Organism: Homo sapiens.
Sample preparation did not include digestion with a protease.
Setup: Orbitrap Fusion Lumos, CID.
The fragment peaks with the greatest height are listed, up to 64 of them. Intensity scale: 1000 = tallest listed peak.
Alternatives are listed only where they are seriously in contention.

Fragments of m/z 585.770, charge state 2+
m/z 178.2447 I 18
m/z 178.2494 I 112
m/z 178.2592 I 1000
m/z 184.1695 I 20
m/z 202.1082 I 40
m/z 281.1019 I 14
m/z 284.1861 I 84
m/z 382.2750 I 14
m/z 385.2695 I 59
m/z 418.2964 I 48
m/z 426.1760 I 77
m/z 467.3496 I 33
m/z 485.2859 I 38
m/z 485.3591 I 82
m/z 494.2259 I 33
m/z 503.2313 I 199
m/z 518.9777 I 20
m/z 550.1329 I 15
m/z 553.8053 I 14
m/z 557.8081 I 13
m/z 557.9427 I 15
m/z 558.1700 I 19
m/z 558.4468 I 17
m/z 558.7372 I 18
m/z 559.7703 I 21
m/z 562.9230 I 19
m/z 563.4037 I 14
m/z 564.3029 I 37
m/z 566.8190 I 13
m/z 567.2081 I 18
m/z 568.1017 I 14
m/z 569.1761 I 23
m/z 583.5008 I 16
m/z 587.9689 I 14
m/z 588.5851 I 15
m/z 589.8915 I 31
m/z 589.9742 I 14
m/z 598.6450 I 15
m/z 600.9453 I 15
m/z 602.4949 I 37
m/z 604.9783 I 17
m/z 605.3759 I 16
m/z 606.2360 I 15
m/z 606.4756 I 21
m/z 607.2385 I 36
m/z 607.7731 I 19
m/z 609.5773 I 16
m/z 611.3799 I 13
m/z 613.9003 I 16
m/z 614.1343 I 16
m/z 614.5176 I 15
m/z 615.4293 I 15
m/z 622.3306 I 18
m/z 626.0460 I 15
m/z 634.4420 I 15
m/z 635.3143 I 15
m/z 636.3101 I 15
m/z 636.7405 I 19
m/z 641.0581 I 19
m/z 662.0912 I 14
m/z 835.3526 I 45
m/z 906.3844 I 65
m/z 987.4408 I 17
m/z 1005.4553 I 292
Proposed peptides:
1) ESFNEDIAVF: highly likely
Calculated mass: 1169.5241 Da; Share of listed intensity explained: 16%; Backbone bonds with an ion: 4 of 9; Protein match: Homeobox protein Meis1 (MEIS1, O00470)
Ions assigned: [(564.3029, "y_5"), (607.2385, "b_5"), (835.3526, "b_7"), (906.3844, "b_8"), (987.4408, "b_9-H2O"), (1005.4553, "b_9")]